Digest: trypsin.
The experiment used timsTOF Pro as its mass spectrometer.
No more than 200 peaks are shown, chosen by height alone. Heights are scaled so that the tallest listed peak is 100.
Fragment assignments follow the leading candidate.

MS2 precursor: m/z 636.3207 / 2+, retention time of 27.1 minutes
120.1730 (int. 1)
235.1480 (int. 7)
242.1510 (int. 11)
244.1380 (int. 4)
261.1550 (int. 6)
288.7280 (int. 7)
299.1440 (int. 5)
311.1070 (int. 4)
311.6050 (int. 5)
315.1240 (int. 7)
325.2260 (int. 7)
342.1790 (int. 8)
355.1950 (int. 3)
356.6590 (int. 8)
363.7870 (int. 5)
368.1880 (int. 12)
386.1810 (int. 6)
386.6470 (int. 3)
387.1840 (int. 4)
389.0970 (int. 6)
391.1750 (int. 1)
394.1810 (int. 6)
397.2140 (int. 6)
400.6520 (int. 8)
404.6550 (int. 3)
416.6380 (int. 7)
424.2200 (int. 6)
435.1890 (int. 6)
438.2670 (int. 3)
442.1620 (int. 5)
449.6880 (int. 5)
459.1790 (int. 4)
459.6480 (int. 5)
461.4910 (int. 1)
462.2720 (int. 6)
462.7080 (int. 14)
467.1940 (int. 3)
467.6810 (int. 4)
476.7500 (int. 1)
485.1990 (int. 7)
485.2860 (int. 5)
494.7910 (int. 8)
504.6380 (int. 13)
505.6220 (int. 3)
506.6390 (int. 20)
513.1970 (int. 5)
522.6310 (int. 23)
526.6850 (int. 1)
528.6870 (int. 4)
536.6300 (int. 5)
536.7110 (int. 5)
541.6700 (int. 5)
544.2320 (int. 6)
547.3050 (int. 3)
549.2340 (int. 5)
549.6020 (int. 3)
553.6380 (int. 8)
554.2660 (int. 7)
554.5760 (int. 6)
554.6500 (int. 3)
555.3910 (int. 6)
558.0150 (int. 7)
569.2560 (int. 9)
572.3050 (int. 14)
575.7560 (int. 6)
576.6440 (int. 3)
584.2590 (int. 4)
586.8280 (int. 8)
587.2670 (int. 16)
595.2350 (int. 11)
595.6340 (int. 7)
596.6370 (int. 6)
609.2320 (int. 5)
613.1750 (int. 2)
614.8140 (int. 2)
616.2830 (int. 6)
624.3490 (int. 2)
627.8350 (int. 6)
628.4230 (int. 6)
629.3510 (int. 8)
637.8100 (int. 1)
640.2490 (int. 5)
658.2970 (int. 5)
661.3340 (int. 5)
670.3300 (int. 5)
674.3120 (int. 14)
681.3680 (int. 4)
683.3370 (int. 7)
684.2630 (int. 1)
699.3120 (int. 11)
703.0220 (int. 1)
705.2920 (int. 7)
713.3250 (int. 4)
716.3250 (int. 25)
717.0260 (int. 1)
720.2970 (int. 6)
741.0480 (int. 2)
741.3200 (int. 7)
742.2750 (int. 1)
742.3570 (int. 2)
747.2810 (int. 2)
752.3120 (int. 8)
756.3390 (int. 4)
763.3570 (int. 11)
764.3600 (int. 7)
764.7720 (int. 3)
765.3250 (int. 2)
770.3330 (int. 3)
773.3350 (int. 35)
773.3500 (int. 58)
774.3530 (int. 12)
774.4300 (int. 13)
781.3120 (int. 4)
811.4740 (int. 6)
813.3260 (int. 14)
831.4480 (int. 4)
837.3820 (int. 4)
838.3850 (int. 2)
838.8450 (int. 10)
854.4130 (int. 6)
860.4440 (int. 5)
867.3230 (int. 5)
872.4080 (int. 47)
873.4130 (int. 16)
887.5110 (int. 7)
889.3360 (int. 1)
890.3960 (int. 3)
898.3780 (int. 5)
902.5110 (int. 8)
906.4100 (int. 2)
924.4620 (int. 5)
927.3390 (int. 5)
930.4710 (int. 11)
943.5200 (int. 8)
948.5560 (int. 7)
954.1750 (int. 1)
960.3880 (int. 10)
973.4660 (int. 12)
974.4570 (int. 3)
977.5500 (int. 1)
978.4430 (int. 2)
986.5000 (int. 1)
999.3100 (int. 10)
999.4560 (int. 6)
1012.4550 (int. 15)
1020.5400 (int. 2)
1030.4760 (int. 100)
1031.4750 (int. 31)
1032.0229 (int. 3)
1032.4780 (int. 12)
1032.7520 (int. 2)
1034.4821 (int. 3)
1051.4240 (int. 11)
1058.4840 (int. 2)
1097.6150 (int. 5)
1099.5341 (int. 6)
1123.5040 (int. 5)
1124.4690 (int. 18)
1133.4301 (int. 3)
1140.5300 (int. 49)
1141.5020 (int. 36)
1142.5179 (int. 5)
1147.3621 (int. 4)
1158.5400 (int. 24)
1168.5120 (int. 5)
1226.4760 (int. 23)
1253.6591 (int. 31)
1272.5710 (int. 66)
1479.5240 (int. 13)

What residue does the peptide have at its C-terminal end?
Lysine, symbol K.

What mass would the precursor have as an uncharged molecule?
1270.627 Da = 2 × (m/z − 1.00728).

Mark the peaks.
261.16  y2
424.22  y3
716.33  y5
773.35  y6
872.41  y7
973.47  y8
1030.48  y9
1158.54  y10
242.15  b2
699.31  y5-NH3
854.41  y7-H2O
1012.46  y9-H2O
1140.53  y10-H2O
1141.50  y10-NH3
513.20  int. GEYY
774.35  y6 iso1
873.41  y7 iso1
1031.48  y9 iso1
1032.48  y9 iso2

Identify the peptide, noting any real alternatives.
LQGTVGEYYNK (prob. 99%)

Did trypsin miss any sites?
No missed cleavages.